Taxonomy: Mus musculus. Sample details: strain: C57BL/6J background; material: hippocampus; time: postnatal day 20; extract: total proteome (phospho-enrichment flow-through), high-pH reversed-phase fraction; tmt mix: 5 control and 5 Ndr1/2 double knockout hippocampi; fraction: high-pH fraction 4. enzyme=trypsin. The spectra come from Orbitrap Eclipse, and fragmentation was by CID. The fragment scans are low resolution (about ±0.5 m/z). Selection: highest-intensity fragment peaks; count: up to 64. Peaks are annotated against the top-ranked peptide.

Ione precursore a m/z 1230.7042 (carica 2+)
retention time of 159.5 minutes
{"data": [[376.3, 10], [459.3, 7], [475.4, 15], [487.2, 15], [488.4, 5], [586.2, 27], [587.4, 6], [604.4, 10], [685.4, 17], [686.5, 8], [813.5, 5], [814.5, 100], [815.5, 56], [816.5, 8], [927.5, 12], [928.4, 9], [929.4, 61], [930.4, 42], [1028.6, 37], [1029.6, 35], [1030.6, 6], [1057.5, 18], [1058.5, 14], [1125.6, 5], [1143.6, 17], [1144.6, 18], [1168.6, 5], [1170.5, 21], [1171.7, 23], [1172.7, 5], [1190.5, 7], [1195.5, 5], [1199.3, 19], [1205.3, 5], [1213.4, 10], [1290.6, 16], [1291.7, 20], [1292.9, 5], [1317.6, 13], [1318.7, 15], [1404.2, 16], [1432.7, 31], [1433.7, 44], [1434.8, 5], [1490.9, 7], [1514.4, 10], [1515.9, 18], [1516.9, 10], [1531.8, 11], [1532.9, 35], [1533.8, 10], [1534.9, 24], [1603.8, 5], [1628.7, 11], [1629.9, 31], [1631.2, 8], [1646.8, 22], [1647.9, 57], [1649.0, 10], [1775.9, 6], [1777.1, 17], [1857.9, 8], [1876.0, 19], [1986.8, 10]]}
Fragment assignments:
376.3,y1
459.3,a3
475.4,y2
487.2,b3
488.4,b3 iso1
586.2,b4
604.4,y3
685.4,b5
686.5,b5 iso1
814.5,y5 or b6
927.5,y6
928.4,y6 iso1
929.4,b7
930.4,b7 iso1
1028.6,y7
1057.5,b8
1058.5,b8 iso1
1125.6,y8-H2O
1143.6,y8
1170.5,b9
1290.6,y9
1317.6,b10
1432.7,b11
1531.8,y11
1628.7,b13-H2O
1629.9,b13-NH3 or y12-NH3
1646.8,b13 or y12
1775.9,y13
1857.9,y14-NH3
Candidates:
1. [TMT6plex]-SGLVVEDQLFDTLPLEVK[TMT6plex] (0.99)
PTMs: a TMT 6/10/11-plex tag on the N-terminus and a TMT 6/10/11-plex tag on K18
Monoisotopic mass: 2459.3929 Da
Mass error: +0.4 ppm
Intensity explained: 52%
Bonds covered: 12 of 17
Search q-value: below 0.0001
Source protein: Volume-regulated anion channel subunit LRRC8D (Lrrc8d, Q8BGR2)
Protein positions: 827-844
Taxon: Mus musculus